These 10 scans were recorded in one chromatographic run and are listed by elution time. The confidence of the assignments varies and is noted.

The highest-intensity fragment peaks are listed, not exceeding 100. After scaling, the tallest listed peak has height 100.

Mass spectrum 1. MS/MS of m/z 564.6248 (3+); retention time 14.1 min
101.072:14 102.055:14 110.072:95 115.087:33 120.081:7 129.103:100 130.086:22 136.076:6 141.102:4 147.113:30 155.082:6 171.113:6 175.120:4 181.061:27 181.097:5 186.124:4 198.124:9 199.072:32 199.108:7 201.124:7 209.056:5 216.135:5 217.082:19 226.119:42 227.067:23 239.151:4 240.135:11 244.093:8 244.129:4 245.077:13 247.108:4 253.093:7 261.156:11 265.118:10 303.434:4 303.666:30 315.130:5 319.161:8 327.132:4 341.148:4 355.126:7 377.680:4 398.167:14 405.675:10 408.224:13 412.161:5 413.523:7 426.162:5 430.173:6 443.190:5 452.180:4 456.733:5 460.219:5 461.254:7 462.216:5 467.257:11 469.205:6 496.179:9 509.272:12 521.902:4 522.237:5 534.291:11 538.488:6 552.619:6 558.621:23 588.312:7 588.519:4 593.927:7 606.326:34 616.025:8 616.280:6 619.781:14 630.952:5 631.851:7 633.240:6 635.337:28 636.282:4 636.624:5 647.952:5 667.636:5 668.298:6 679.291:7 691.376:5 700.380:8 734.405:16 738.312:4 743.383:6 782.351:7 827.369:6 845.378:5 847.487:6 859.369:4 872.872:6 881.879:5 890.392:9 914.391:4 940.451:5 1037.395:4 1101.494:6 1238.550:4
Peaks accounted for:
y1 +K 147.11
y3 +GD 319.16
y5 +SK 534.29
y6 +T 635.34
y7 +V 734.41
y8 +L 847.49
y11(2+) +TEK[Carbamidomethyl] 631.85
y12(2+) +H 700.38
y12(3+) 467.26
b3 +EYH 430.17
b6 +TEK[Carbamidomethyl] 845.38
y1-H2O 129.10
y1-NH3 130.09
y2-H2O 244.13
y12-H2O(2+) 691.38
b3-H2O 412.16
b6-H2O 827.37
b7-H2O 940.45
a1 102.06
a2 265.12
precursor-H2O(3+) 558.62
imm(H) 110.07
imm(Y) 136.08
Shortlist:
1. EYHTEK[Carbamidomethyl]LVTSKGDK 70%
2. EYHTE[Carbamidomethyl]KLVTSKGDK 5%
The peaks do not settle the modification site.

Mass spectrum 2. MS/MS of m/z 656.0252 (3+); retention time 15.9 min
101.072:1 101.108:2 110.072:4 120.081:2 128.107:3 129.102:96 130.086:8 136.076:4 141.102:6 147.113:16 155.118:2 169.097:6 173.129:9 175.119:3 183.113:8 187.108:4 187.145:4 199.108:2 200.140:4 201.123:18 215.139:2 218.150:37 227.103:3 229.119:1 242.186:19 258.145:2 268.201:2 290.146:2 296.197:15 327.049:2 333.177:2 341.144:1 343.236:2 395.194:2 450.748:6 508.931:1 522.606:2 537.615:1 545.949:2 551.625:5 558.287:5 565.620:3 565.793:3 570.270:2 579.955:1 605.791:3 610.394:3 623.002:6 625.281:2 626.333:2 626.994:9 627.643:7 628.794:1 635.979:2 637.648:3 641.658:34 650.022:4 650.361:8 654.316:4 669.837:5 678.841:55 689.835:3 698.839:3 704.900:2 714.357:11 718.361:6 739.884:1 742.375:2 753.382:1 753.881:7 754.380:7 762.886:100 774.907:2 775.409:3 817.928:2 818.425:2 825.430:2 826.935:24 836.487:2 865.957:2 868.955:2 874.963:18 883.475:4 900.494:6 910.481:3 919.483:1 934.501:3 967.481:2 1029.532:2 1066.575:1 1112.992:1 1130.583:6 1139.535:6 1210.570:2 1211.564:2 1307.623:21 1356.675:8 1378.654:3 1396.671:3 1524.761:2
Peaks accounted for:
y1 +K 147.11
y2 +A 218.15
y3 +D 333.18
y5 +PQ 558.29
y7 +K[Carboxymethyl]R 900.49
y7(2+) 450.75
y8 +E 1029.53
y9 +T 1130.58
y9(2+) 565.79
y11 +PE 1356.68
y11(2+) 678.84
y12(2+) +A 714.36
y13 +P 1524.76
y13(2+) 762.89
y14(2+) +K 826.94
y14(3+) 551.63
y15(2+) +I 883.48
y16(3+) +T 623.00
b2 +VT 201.12
b6 610.39
b8 +PE 836.49
b10 +TE 1066.58
b12(2+) +K[Carboxymethyl]R 704.90
b15(2+) +PQD 874.96
b16(2+) +A 910.48
y1-H2O 129.10
y1-NH3 130.09
y2-H2O 200.14
y11-H2O(2+) 669.84
y13-H2O(2+) 753.88
y13-NH3(2+) 754.38
y14-H2O(2+) 817.93
y14-NH3(2+) 818.43
b2-H2O 183.11
b3-H2O 296.20
b15-H2O(2+) 865.96
a2 173.13
precursor-H2O(3+) 650.02
int. PA-CO 141.10
int. PA 169.10
int. TI-CO 187.15
int. PE-CO 199.11
int. TI 215.14
int. PE 227.10
int. IK 242.19
int. PQD 341.14
int. TIK 343.24
int. PAPE 395.19
int. PAPETE 625.28
imm(Q) 101.07
imm(K) 101.11
precursor-H2O(3+)+i 650.36
Shortlist:
1. VTIKPAPETEK[Carboxymethyl]RPQDAK 70%

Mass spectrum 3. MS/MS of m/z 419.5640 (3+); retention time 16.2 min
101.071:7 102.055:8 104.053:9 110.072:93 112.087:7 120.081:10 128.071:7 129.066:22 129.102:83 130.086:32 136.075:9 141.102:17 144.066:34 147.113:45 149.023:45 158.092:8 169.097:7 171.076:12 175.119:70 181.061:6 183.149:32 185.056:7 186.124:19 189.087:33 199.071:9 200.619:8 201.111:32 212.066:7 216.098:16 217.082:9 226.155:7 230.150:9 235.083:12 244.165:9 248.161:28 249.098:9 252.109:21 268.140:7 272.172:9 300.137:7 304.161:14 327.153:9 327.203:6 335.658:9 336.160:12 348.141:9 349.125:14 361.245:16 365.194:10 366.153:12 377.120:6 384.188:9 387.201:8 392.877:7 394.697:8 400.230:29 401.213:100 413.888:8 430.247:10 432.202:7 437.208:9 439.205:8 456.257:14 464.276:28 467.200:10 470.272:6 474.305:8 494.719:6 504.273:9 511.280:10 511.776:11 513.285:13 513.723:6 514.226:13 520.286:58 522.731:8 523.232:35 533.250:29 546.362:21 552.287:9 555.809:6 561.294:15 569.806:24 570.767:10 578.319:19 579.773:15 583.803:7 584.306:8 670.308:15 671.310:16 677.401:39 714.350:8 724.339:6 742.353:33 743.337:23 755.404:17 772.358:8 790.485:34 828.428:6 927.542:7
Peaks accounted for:
y1 +K 147.11
y2 +T 248.16
y3 +L 361.25
y4 +K[Carbamidomethyl] 546.36
y5 +M 677.40
y6 +I 790.49
y7 +H 927.54
y7(2+) 464.28
y9(2+) +NN 578.32
b2 +TN 216.10
b4 +NH 467.20
y1-H2O 129.10
y1-NH3 130.09
y2-H2O 230.15
y9-NH3(2+) 569.81
b2-NH3 199.07
a4 439.21
precursor-NH3(3+) 413.89
int. NHI 365.19
int. NNH 366.15
int. IMK[Carbamidomethyl] 430.25
imm(M) 104.05
imm(H) 110.07
Shortlist:
1. TNNHIMK[Carbamidomethyl]LTK 75%

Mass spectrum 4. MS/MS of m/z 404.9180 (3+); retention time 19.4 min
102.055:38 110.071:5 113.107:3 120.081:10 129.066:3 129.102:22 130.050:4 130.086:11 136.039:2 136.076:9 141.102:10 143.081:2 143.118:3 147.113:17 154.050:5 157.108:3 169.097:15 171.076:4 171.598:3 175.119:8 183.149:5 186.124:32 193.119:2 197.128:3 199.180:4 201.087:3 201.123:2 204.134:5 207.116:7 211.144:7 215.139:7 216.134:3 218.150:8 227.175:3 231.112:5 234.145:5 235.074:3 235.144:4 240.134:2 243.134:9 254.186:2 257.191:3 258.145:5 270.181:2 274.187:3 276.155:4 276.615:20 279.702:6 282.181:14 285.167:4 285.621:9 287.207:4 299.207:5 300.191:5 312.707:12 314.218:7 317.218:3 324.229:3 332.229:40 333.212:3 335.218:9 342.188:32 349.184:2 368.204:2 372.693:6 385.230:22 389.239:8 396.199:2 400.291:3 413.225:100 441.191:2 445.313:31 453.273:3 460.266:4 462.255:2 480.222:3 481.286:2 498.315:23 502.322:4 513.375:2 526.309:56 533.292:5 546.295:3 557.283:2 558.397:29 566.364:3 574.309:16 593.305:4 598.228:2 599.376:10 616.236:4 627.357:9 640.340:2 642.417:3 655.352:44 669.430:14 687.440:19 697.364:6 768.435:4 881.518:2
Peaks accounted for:
y1 +K 147.11
y2 +K[Carbamidomethyl] 332.23
y3 +I 445.31
y4 +L 558.40
y4(2+) 279.70
y5 +E 687.44
b2 +RQ 285.17
b3 +G 342.19
b3(2+) 171.60
b4 +A 413.23
b4(2+) 207.12
b5 +L 526.31
b6 +E 655.35
b7 +L 768.44
b8 +I 881.52
y1-H2O 129.10
y1-NH3 130.09
y2-H2O 314.22
y5-H2O 669.43
y5-H2O(2+) 335.22
b4-NH3 396.20
a4 385.23
a5 498.32
a6 627.36
int. GA 129.07
int. LI-CO 199.18
int. LE-CO 215.14
int. LI 227.18
int. LE 243.13
int. IK[Carbamidomethyl] 299.21
imm(E) 102.06
Shortlist:
1. RQGALELIK[Carbamidomethyl]K 75%

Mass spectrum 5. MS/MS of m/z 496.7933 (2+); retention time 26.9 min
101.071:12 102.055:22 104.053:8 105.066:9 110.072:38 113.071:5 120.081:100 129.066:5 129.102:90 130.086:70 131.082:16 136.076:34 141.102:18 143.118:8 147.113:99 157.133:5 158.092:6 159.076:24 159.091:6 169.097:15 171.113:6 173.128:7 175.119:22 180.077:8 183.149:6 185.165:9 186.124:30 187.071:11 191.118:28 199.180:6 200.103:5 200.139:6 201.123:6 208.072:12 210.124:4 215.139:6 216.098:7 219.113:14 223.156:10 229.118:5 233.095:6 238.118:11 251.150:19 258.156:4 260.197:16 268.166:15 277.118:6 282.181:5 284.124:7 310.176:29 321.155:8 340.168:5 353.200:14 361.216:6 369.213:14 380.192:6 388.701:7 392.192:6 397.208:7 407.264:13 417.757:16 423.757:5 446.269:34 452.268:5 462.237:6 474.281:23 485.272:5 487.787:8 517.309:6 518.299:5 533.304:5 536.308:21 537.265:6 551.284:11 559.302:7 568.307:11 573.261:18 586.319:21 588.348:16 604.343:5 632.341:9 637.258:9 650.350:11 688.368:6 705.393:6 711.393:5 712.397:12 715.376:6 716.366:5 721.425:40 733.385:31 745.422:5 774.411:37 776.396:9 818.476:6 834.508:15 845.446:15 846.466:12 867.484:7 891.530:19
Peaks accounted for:
y1 +K 147.11
y2 +L 260.20
y3 +F 407.26
y4 +E 536.31
y5 +K[Carbamidomethyl] 721.43
y5(2+) 361.22
y6 +L 834.51
y6(2+) 417.76
y7 +G 891.53
y7(2+) 446.27
b2 +TG 159.08
b5 +LK[Carbamidomethyl]E 586.32
b6 +F 733.39
b7 +L 846.47
y1-H2O 129.10
y1-NH3 130.09
y4-H2O 518.30
b5-H2O 568.31
b6-H2O 715.38
b6-NH3 716.37
a2 131.08
a6 705.39
a7 818.48
precursor-H2O(2+) 487.79
int. K[Carbamidomethyl]EF 462.24
int. GLK[Carbamidomethyl]E 485.27
imm(E) 102.06
imm(F) 120.08
Shortlist:
1. TGLK[Carbamidomethyl]EFLK 75%

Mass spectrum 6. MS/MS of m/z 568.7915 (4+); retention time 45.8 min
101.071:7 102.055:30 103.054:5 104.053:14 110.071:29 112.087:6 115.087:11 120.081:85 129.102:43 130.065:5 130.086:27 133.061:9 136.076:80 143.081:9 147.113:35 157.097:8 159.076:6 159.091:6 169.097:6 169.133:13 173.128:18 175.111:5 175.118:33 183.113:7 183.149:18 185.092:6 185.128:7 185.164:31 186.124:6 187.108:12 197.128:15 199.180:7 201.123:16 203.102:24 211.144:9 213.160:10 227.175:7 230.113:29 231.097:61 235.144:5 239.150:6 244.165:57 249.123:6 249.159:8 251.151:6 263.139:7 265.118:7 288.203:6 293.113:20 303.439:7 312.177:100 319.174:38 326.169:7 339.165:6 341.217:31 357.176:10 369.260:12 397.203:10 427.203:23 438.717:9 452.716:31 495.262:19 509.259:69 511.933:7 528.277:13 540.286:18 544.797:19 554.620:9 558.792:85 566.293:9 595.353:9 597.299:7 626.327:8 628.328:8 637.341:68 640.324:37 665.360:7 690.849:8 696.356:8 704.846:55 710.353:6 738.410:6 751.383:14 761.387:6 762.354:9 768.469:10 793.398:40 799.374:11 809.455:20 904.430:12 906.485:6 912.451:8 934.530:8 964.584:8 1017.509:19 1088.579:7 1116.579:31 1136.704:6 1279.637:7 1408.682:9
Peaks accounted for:
y1 +R 175.12
y2 +H 312.18
y3 +D 427.20
y4 +L 540.29
y5 +P 637.34
y5(2+) 319.17
y6 +N 751.38
y10(2+) 628.33
b7 793.40
b7(2+) 397.20
b8 +E[Dehydrated] 904.43
b8(2+) 452.72
b9 +L 1017.51
b9(2+) 509.26
b10 +V 1116.58
b10(2+) 558.79
b11 +Y 1279.64
b11(2+) 640.32
b12 +E 1408.68
b12(2+) 704.85
b13(2+) +L 761.39
a1 102.06
a2 159.08
a3 230.11
a10 1088.58
int. PL-CO 183.15
int. AI 185.13
int. LV-CO 185.16
int. PL 211.14
int. LV 213.16
int. VY-CO 235.14
int. IH 251.15
int. VY 263.14
int. YE-CO 265.12
int. YE 293.11
int. PLD 326.17
int. ELN-H2O 339.17
int. ELN 357.18
imm(H) 110.07
imm(R-NH3) 112.09
imm(Y) 136.08
Shortlist:
1. EGAIHREE[Dehydrated]LVYELNPLDHR 55%
2. E[Dehydrated]GAIHREELVYELNPLDHR 15%
3. EGAIHRE[Dehydrated]ELVYELNPLDHR 15%
The peaks do not settle the modification site.

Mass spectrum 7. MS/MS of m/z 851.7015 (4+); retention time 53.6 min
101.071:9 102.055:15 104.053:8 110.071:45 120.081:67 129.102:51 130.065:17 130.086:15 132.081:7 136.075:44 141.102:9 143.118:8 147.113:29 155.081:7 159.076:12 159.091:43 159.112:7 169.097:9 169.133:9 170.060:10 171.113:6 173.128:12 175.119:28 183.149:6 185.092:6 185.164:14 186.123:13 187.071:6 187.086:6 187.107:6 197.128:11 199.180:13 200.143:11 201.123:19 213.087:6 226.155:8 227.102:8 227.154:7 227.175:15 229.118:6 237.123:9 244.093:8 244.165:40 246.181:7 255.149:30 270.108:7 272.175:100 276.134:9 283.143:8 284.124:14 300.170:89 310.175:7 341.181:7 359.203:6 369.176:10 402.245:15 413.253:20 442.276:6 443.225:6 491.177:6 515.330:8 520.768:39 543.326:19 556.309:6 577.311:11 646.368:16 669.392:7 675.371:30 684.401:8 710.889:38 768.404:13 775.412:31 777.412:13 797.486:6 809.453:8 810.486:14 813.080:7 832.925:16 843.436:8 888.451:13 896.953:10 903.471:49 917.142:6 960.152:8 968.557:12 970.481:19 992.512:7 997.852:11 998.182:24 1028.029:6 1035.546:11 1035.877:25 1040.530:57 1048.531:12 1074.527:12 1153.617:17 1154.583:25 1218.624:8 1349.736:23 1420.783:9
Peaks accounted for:
y1 +R 175.12
y4 +GGL 402.25
y5 +I 515.33
y6 +M 646.37
y7 +E 775.41
y8 +Q 903.47
y9 +H 1040.53
y9(2+) 520.77
y10 +I 1153.62
y10(2+) 577.31
y12 +PV 1349.74
y12(2+) 675.37
y13 +A 1420.78
y13(2+) 710.89
y14(2+) +D 768.40
y15(2+) +E 832.93
y16(2+) +Q 896.95
y17(2+) +F 970.48
y19(2+) +GV 1048.53
y21(2+) +PD 1154.58
y22(2+) +K 1218.62
y24(3+) +K[Carbamidomethyl]Q 917.14
y25(3+) +E 960.15
y26(3+) +L 997.85
y27(3+) +I 1035.55
b2 +WL 300.17
b3 +I 413.25
b7 968.56
b16(2+) 992.51
b17(2+) +A 1028.03
a2 272.18
int. AP-CO 141.10
int. IG-CO 143.12
int. DA-CO 159.08
int. AP 169.10
int. PV-CO 169.13
int. IG 171.11
int. PD-CO 185.09
int. DA 187.07
int. PV 197.13
int. LI-CO 199.18
int. PD 213.09
int. KP 226.16
int. LI 227.18
int. PDG 270.11
int. FQ 276.13
int. DAP 284.12
int. KPD 341.18
int. PDGV 369.18
int. K[Carbamidomethyl]QK 442.28
int. EK[Carbamidomethyl]Q 443.23
int. LEK[Carbamidomethyl]Q 556.31
imm(Q) 101.07
imm(E) 102.06
imm(M) 104.05
imm(H) 110.07
imm(F) 120.08
imm(W) 159.09
y26(3+)+i 998.18
y27(3+)+i 1035.88
Shortlist:
1. WLILEK[Carbamidomethyl]QKPDGVFQEDAPVIHQEMIGGLR 65%
2. WLILE[Carbamidomethyl]KQKPDGVFQEDAPVIHQEMIGGLR 5%
The peaks do not settle the modification site.

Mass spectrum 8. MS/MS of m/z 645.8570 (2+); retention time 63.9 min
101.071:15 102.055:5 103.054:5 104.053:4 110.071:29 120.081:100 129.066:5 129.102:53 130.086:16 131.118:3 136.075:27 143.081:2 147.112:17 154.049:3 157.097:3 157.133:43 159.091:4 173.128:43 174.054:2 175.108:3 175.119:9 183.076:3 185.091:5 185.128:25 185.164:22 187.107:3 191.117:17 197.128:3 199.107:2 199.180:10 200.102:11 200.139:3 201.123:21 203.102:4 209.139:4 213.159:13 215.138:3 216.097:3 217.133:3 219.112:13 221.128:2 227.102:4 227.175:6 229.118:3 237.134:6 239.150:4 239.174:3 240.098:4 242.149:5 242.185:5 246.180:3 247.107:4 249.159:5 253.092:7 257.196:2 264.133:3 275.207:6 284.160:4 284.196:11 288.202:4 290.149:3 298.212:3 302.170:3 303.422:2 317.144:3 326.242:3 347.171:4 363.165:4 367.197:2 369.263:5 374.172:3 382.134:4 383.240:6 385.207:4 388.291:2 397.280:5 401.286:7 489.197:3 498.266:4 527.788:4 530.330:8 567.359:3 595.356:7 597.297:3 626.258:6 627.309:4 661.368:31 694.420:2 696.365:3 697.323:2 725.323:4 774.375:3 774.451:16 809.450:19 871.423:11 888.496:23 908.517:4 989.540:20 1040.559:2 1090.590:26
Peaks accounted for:
y1 +R 175.12
y2 +L 288.20
y3 +I 401.29
y4 +E 530.33
y5 +M 661.37
y6 +I 774.45
y7 +N 888.50
y8 +T 989.54
y9 +T 1090.59
b2 +SL 201.12
b3 +T 302.17
b3-H2O 284.16
b4-H2O 385.21
a2 173.13
int. TTN 317.14
int. IME 374.17
imm(E) 102.06
imm(M) 104.05
Shortlist:
1. SLTTNIMEILR 99%

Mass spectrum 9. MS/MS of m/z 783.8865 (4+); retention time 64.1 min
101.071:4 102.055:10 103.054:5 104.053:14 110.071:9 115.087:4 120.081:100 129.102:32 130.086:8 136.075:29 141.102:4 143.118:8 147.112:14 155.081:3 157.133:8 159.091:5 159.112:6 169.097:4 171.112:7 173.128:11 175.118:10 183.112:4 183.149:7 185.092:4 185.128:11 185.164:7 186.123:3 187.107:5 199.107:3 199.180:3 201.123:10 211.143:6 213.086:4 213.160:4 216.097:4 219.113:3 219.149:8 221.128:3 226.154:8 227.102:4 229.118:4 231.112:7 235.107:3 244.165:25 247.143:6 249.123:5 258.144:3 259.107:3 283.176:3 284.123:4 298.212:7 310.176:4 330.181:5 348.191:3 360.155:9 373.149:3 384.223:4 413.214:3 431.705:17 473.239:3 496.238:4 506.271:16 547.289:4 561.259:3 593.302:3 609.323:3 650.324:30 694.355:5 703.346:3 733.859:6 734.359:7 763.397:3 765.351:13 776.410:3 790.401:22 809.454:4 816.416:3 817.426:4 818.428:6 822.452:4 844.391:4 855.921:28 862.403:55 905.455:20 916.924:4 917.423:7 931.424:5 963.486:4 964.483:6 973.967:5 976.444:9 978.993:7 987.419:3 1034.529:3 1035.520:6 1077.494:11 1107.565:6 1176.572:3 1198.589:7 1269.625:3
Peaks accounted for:
y1 +R 175.12
y4 +PAY 506.27
y5 +S 593.30
y6 +G 650.32
y7 +D 765.35
y8 +P 862.40
y8(2+) 431.71
y9 +N 976.44
y10 +T 1077.49
y11 +V 1176.57
y25(4+) 734.36
b2 +TP 199.11
b3 +K[Carbamidomethyl] 384.22
b4 +Y 547.29
b5 +F 694.36
b6 +K 822.45
b9 +PGM 1107.57
b12(2+) +PFD 733.86
b13(2+) +L 790.40
b14(2+) +M 855.92
b15(2+) +V 905.46
b16(2+) +F 978.99
y8-H2O 844.39
y13-NH3(2+) 703.35
a2 171.11
int. PA-CO 141.10
int. PG 155.08
int. PA 169.10
int. VT-CO 173.13
int. VT-H2O 183.11
int. SP 185.09
int. VT 201.12
int. PD 213.09
int. TN 216.10
int. VF-CO 219.15
int. KP 226.15
int. DL 229.12
int. AY 235.11
int. VF 247.14
int. PK[Carbamidomethyl] 283.18
int. FVT-H2O 330.18
int. FVT 348.19
int. PFD 360.16
int. PFDL 473.24
imm(M) 104.05
imm(F) 120.08
imm(Y) 136.08
Shortlist:
1. TPK[Carbamidomethyl]YFKPGMPFDLMVFVTNPDGSPAYR 85%

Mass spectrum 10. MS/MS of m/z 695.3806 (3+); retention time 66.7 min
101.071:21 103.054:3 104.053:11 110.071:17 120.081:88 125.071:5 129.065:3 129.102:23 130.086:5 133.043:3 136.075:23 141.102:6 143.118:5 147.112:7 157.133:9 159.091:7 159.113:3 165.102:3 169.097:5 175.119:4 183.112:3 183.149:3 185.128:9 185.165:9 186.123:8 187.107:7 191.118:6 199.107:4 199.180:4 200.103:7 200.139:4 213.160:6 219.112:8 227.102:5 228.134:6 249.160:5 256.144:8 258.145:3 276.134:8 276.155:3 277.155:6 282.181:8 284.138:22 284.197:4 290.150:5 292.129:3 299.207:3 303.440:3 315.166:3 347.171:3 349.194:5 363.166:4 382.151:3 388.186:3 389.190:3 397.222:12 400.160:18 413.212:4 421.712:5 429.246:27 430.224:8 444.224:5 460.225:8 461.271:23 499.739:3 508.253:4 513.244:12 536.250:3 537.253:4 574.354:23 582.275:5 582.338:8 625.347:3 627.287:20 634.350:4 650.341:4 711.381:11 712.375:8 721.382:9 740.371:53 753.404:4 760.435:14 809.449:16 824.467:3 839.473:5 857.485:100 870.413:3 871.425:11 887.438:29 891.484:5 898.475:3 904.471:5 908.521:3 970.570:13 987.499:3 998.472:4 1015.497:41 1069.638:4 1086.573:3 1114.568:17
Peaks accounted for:
y1 +K 147.11
y2 +E 276.16
y3 +K[Carbamidomethyl] 461.27
y4 +L 574.35
y5 +W 760.44
y6 +P 857.49
y6(2+) 429.25
y7 +L 970.57
y8 +V 1069.64
b3 +DFH 400.16
b4 +I 513.24
b5 +N 627.29
b6 +L 740.37
b7 +F 887.44
b7(2+) 444.22
b8 +Q 1015.50
b8(2+) 508.25
b9 +V 1114.57
y1-H2O 129.10
y1-NH3 130.09
y2-H2O 258.15
y6-H2O 839.47
b3-H2O 382.15
b7-NH3 870.41
b8-NH3 998.47
b8-NH3(2+) 499.74
a6 712.38
a8 987.50
a9 1086.57
int. VL-CO 185.17
int. IN-CO 200.14
int. VL 213.16
int. IN 228.13
int. PW-CO 256.14
int. FQ 276.13
int. PW 284.14
int. LK[Carbamidomethyl] 299.21
int. K[Carbamidomethyl]E 315.17
int. LPW 397.22
int. PWLK[Carbamidomethyl] 582.34
int. PWLK[Carbamidomethyl]E 711.38
imm(Q) 101.07
imm(H) 110.07
imm(F) 120.08
imm(W) 159.09
Shortlist:
1. DFHINLFQVLPWLK[Carbamidomethyl]EK 75%

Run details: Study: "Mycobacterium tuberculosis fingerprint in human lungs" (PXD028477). The study's record names Homo sapiens and Mycobacterium tuberculosis H37Rv. The proteins were cleaved with trypsin. Data acquired on Q Exactive HF-X.